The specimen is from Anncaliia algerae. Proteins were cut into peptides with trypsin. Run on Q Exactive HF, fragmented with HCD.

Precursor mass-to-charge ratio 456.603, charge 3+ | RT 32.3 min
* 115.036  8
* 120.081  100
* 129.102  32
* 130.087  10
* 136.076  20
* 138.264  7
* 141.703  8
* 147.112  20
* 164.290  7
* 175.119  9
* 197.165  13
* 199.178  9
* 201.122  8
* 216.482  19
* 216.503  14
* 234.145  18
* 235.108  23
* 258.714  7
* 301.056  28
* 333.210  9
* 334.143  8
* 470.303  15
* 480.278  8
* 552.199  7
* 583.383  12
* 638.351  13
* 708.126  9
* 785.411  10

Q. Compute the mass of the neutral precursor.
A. The m/z less the proton mass (1.00728), all multiplied by 3, is 1366.787 Da.

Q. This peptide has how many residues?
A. It contains 12 residues.

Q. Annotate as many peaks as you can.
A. [(147.112, "y1 +K"), (234.145, "y2 +S"), (333.210, "y3 +V"), (480.278, "y4 +F"), (638.351, "y6 +AS"), (785.411, "y7 +F"), (470.303, "b4"), (583.383, "b5 +I"), (129.102, "y1-H2O"), (130.087, "y1-NH3"), (235.108, "internal-SF"), (120.081, "Imm-F")]

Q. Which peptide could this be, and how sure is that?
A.
* KVEIIFASFVSK, confident, 99%

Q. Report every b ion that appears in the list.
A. b4 and b5.

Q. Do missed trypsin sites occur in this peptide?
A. The chain stayed uncut after K1, which makes 1.

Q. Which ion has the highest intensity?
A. m/z 120.081: Imm-F, the immonium ion of phenylalanine.